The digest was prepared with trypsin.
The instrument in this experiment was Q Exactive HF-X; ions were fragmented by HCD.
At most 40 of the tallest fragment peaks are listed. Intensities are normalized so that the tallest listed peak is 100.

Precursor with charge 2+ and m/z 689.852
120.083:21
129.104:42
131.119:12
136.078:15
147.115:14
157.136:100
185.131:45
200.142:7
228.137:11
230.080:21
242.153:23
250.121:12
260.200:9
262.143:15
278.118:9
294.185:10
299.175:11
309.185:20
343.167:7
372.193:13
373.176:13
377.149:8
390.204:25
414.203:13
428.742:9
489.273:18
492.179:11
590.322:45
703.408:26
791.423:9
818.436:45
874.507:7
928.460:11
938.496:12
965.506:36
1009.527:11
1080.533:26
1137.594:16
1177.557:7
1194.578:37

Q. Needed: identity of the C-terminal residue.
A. K = lysine.

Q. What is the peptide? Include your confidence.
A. ALNDFDITVQDK - almost certain, 99%

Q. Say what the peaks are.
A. 120.083 is immonium F, 129.104 is y1-H2O, 147.115 is y1, 157.136 is a2, 185.131 is b2, 200.142 is int LN-CO, 228.137 is int LN, 230.080 is int ND, 262.143 is y2, 299.175 is b3, 343.167 is int LND, 372.193 is y3-H2O, 373.176 is y3-NH3, 377.149 is int NDF, 390.204 is y3, 414.203 is b4, 489.273 is y4, 492.179 is int NDFD, 590.322 is y5, 703.408 is y6, 818.436 is y7, 965.506 is y8, 1080.533 is y9, 1177.557 is y10-NH3, 1194.578 is y10

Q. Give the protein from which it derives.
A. RNA binding methyltransferase FtsJ like (C122C_1944, A0A9Q3SWF3, Leuconostoc gasicomitatum), residues 75 to 86.

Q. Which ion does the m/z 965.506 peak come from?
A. At m/z 965.506 the ion is y8, which denotes the last 8 residues (FDITVQDK), charge 1+.